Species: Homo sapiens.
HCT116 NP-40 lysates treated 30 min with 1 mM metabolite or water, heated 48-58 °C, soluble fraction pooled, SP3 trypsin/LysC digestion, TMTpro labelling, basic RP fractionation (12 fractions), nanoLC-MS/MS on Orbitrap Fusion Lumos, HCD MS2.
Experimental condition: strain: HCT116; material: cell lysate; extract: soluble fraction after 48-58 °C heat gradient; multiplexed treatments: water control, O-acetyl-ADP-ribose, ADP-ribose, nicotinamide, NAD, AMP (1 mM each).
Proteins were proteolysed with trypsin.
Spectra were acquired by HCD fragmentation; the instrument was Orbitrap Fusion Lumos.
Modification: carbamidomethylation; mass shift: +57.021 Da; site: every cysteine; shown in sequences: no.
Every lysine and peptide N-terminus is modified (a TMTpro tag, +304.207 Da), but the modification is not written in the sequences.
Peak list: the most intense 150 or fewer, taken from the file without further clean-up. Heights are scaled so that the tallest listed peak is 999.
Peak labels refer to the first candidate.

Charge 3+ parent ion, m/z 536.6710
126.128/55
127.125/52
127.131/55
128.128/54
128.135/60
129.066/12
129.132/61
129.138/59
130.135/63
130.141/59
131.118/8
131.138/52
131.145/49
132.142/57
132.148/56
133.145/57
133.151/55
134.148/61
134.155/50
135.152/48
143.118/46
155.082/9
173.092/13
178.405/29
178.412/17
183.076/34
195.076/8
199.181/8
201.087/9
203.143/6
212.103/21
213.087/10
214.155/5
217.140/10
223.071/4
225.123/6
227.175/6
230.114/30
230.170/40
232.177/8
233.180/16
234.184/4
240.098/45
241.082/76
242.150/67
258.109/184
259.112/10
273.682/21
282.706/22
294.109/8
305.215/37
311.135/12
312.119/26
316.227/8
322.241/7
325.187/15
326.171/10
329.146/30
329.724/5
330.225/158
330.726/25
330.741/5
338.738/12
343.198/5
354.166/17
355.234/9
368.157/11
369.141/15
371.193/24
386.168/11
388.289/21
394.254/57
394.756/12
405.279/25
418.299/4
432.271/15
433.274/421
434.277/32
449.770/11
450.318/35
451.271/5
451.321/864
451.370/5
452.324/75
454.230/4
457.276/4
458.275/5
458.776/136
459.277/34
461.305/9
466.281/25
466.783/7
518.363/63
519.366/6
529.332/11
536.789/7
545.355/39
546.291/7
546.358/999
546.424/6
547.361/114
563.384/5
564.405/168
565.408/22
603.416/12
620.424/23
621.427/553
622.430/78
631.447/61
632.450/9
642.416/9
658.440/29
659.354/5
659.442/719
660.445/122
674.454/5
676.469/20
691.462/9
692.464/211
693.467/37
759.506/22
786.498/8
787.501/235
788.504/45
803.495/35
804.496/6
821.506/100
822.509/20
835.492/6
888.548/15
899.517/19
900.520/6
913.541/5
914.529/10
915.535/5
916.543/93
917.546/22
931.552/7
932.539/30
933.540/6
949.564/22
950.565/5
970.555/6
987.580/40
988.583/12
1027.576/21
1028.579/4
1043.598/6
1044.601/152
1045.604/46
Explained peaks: 126.128 -> reporter, 127.125 -> reporter, 127.131 -> reporter, 128.128 -> reporter, 128.135 -> reporter, 129.066 -> int. AG, 129.132 -> reporter, 129.138 -> reporter, 130.135 -> reporter, 130.141 -> reporter, 131.138 -> reporter, 131.145 -> reporter, 132.142 -> reporter, 132.148 -> reporter, 133.145 -> reporter, 133.151 -> reporter, 134.148 -> reporter, 134.155 -> reporter, 135.152 -> reporter, 173.092 -> int. EA-CO, 183.076 -> int. EA-H2O, 199.181 -> int. LL-CO, 201.087 -> int. EA, 214.155 -> int. LQ-CO, 227.175 -> int. LL, 230.114 -> int. QE-CO, 240.098 -> int. QE-H2O, 242.150 -> int. LQ, 258.109 -> int. QE, 259.112 -> int. QE isotope, 282.706 -> y2 2+, 305.215 -> cleaved tag, 311.135 -> int. QEA-H2O, 329.146 -> int. QEA, 355.234 -> int. LLQ, 371.193 -> int. LQE, 386.168 -> int. QEAG, 405.279 -> a1, 433.274 -> b1, 434.277 -> b1 isotope, 451.321 -> y1, 452.324 -> y1 isotope, 466.281 -> y6-H2O 2+, 466.783 -> y6-H2O 2+ isotope, 518.363 -> a2, 519.366 -> a2 isotope, 529.332 -> b2-NH3, 546.358 -> b2, 547.361 -> b2 isotope, 564.405 -> y2, 565.408 -> y2 isotope, 603.416 -> y3-H2O, 621.427 -> y3, 622.430 -> y3 isotope, 631.447 -> a3, 632.450 -> a3 isotope, 642.416 -> b3-NH3, 659.442 -> b3, 660.445 -> b3 isotope, 674.454 -> y4-H2O, 692.464 -> y4, 693.467 -> y4 isotope, 759.506 -> a4, 787.501 -> b4, 788.504 -> b4 isotope, 803.495 -> y5-H2O, 804.496 -> y5-H2O isotope, 821.506 -> y5, 822.509 -> y5 isotope, 888.548 -> a5, 899.517 -> b5-NH3, 900.520 -> b5-NH3 isotope, 916.543 -> b5, 917.546 -> b5 isotope, 931.552 -> y6-H2O, 932.539 -> y6-NH3, 933.540 -> y6-NH3 isotope, 949.564 -> y6, 950.565 -> y6 isotope, 970.555 -> b6-NH3, 987.580 -> b6, 988.583 -> b6 isotope, 1027.576 -> b7-NH3, 1028.579 -> b7-NH3 isotope, 1044.601 -> b7, 1045.604 -> b7 isotope
Putative peptide: QLLQEAGIK
Certainty: secure, 99%
Formula: C60[13C]14H128N14[15N]4O20 | Bond coverage: 8 of 8 | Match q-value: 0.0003 | Observed mass: 1606.991 Da | Termini: one end was not made by the enzyme